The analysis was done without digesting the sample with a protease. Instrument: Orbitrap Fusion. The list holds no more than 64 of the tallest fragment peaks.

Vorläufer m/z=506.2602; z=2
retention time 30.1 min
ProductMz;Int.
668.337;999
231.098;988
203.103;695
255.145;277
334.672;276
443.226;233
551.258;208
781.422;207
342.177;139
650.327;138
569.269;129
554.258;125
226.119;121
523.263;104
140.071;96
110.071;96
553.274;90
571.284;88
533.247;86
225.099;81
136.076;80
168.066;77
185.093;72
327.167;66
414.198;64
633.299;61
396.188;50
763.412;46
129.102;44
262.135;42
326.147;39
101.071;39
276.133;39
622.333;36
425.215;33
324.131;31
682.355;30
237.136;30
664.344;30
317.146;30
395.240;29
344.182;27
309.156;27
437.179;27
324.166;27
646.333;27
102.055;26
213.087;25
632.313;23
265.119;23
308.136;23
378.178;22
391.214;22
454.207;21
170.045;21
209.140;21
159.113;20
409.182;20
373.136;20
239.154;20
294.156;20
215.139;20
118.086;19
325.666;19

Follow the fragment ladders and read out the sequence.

With a charge of 2+, the precursor at m/z 506.2602 amounts to 1010.506 Da as a neutral molecule.

y ions in order from the C-terminus, measured from water plus a proton (19.018):
y1 118.086: +99.068 = V
y2 255.145: +137.059 = H
y3 342.177: +87.032 = S
y4 443.226: +101.049 = T
y5 571.284: +128.058 = Q
y6 668.337: +97.053 = P
y7 781.422: +113.085 = L/I
From: last y ion; to: whole peptide (MH+); difference: 230.09 = a gap, perhaps E + T, or M + V

The b-ion series, read from the N-terminus, with a start of 1.007 (one proton):
b2 231.098: +230.091 = a gap, perhaps E + T, or M + V
b3 344.182: +113.084 = L/I

From these steps alone: (230.091 Da)LPQTSHV. Leu and Ile weigh the same, so both are written L.

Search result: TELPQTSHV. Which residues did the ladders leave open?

TE accounts for the 230.091 gap (calc. 230.090).
Total: 1010.503 Da calculated, 1010.506 Da from the precursor.

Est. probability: 99%
Fragment annotation:
118.09,y1 +V
255.15,y2 +H
342.18,y3 +S
443.23,y4 +T
571.28,y5 +Q
668.34,y6 +P
334.67,y6²⁺
781.42,y7 +L
391.21,y7²⁺
231.10,b2 +TE
344.18,b3 +L
237.14,y2-H2O
324.17,y3-H2O
425.22,y4-H2O
553.27,y5-H2O
554.26,y5-NH3
650.33,y6-H2O
325.67,y6-H2O²⁺
763.41,y7-H2O
213.09,b2-H2O
203.10,a2
225.10,int(SH)
226.12,int(PQ)
308.14,int(TSH-H2O)
309.16,int(PQT-H2O)
317.15,int(QTS)
326.15,int(TSH)
327.17,int(PQT)
414.20,int(PQTS)
454.21,int(QTSH)
551.26,int(PQTSH)
101.07,imm. Q
102.06,imm. E
110.07,imm. H